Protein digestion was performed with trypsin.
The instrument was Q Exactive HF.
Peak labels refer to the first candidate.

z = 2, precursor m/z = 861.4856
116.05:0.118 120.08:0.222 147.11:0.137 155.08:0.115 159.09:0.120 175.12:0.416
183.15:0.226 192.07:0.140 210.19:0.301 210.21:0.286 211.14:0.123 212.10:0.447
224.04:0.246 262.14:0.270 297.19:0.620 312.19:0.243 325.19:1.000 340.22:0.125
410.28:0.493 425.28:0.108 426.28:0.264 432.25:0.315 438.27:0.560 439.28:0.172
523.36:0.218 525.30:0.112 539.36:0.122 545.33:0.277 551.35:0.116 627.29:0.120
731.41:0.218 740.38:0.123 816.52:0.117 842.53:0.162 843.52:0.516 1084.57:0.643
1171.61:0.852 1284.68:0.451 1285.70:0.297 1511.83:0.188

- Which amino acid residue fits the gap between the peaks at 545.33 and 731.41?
  The gap amounts to 186.08; the matching residue is tryptophan (W) at residue mass 186.08.

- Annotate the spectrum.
  - y1, 147.11
- y2, 262.14
- y4, 432.25
- y5, 545.33
- y6, 731.41
- y9, 1084.57
- y10, 1171.61
- y11, 1284.68
- y14, 1511.83
- b2, 211.14
- b4, 325.19
- b5, 438.27
- b6, 551.35
- a2, 183.15
- a4, 297.19
- a5, 410.28
- int PG, 155.08
- int PGG, 212.10
- int PGGIIS, 525.30
- immonium W, 159.09

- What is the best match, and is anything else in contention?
    LPGGIISPQQWLGIDK: 0.99

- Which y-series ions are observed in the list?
  y1, y2, y4, y5, y6, y9, y10, y11 and y14.

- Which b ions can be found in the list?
  b2, b4, b5 and b6.

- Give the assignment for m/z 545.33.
  Identity of m/z 545.33: y5 - the last 5 residues (LGIDK), charge 1+.